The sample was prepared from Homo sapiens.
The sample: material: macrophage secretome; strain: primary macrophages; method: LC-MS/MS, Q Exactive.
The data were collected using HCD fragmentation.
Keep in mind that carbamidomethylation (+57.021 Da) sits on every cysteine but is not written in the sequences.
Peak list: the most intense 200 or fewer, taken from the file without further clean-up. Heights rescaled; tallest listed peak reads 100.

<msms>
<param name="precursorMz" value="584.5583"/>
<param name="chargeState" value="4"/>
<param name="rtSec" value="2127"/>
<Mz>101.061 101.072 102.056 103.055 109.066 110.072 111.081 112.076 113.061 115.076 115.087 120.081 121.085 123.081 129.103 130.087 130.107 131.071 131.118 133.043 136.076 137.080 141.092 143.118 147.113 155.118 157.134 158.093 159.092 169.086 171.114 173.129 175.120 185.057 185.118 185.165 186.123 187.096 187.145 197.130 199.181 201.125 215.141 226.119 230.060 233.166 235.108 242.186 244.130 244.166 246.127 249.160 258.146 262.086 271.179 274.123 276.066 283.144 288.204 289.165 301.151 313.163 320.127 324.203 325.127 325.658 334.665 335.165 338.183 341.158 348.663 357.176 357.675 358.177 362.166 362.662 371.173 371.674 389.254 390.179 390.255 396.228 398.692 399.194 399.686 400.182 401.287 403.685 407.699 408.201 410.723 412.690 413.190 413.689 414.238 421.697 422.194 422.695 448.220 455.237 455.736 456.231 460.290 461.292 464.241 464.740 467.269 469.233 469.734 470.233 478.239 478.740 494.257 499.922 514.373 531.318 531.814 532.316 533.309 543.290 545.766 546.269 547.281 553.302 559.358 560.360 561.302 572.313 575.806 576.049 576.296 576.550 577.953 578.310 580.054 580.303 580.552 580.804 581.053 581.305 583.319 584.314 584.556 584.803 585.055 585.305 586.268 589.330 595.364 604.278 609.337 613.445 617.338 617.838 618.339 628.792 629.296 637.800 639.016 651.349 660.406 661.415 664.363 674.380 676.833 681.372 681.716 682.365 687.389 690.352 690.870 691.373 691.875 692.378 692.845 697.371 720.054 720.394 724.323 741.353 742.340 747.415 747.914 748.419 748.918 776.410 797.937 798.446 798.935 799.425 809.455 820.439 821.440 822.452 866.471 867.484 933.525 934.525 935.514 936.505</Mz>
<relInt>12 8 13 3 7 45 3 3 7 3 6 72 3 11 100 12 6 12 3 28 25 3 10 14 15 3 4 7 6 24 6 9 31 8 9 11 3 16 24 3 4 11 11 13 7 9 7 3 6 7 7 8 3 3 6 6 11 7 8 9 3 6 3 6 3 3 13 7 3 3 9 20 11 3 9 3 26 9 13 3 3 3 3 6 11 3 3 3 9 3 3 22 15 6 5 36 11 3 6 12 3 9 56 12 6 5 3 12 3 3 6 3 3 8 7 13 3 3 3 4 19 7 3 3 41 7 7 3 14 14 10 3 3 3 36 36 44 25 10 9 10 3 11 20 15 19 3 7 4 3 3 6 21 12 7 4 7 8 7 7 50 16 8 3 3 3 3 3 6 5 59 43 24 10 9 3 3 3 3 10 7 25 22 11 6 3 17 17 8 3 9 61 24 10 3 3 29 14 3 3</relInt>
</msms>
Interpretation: CDKSLHTLFGDKLCTVATLR
Match probability: 99%
Modified residues: only the fixed ones
Chemical formula: C100H167N29O31S2
Calculated monoisotopic mass: 2334.1824 Da
Error: +9.3 ppm
Intensity explained: 61%
Backbone bonds with an ion: 15 of 19
Protein's organism: Homo sapiens
Neutral mass: 2334.204 Da
Peak labels:
m/z 110.072: imm(H)
m/z 120.081: imm(F)
m/z 121.085: imm(F) isotope
m/z 133.043: a1+
m/z 143.118: int(VA-CO)
m/z 158.093: y1-NH3+
m/z 171.114: int(VA)
m/z 173.129: int(SL-CO)
m/z 175.120: y1+
m/z 187.145: int(TL-CO)
m/z 197.130: int(TL-H2O)
m/z 201.125: int(SL)
m/z 215.141: int(TL)
m/z 242.186: int(KL)
m/z 244.130: int(DK)
m/z 246.127: int(LC-CO)
m/z 262.086: int(CT)
m/z 271.179: y2-NH3+
m/z 274.123: int(LC)
m/z 276.066: b2+
m/z 288.204: y2+
m/z 301.151: int(GDK)
m/z 320.127: int(FGD)
m/z 338.183: int(SLH)
m/z 362.166: b6-H2O++
m/z 362.662: b6-NH3++
m/z 371.173: b6++
m/z 371.674: b6++ isotope
m/z 389.254: y3+
m/z 390.255: y3+ isotope
m/z 410.723: y7++
m/z 412.690: b7-H2O++
m/z 413.190: b7-H2O++ isotope
m/z 413.689: b7-H2O++ 2nd isotope
m/z 414.238: int(GDKL)
m/z 421.697: b7++
m/z 422.194: b7++ isotope
m/z 422.695: b7++ 2nd isotope
m/z 448.220: int(FGDK)
m/z 460.290: y4+
m/z 461.292: y4+ isotope
m/z 467.269: y8++
m/z 469.233: b8-H2O++
m/z 469.734: b8-H2O++ isotope
m/z 470.233: b8-H2O++ 2nd isotope
m/z 478.239: b8++
m/z 478.740: b8++ isotope
m/z 531.318: y9++
m/z 531.814: y9++ isotope
m/z 532.316: y9++ 2nd isotope
m/z 559.358: y5+
m/z 560.360: y5+ isotope
m/z 580.054: parent-H2O++++
m/z 580.303: parent-NH3++++
m/z 580.552: parent-NH3++++ isotope
m/z 580.804: parent-NH3++++ 2nd isotope
m/z 581.053: parent-NH3++++ 3rd isotope
m/z 584.556: parent++++
m/z 584.803: parent++++ isotope
m/z 585.055: parent++++ 2nd isotope
m/z 585.305: parent++++ 3rd isotope
m/z 586.268: b5-H2O+
m/z 604.278: b5+
m/z 617.338: y11++
m/z 617.838: y11++ isotope
m/z 618.339: y11++ 2nd isotope
m/z 628.792: b11-H2O++
m/z 637.800: b11++
m/z 660.406: y6+
m/z 661.415: y6+ isotope
m/z 682.365: y12-NH3++
m/z 687.389: y18+++
m/z 690.870: y12++
m/z 691.373: y12++ isotope
m/z 691.875: y12++ 2nd isotope
m/z 692.378: y12++ 3rd isotope
m/z 692.845: b12-H2O++
m/z 747.415: y13++
m/z 747.914: y13++ isotope
m/z 748.419: y13++ 2nd isotope
m/z 748.918: y13++ 3rd isotope
m/z 797.937: y14++
m/z 820.439: y7+
m/z 821.440: y7+ isotope
m/z 866.471: y15++
m/z 933.525: y8+
m/z 934.525: y8+ isotope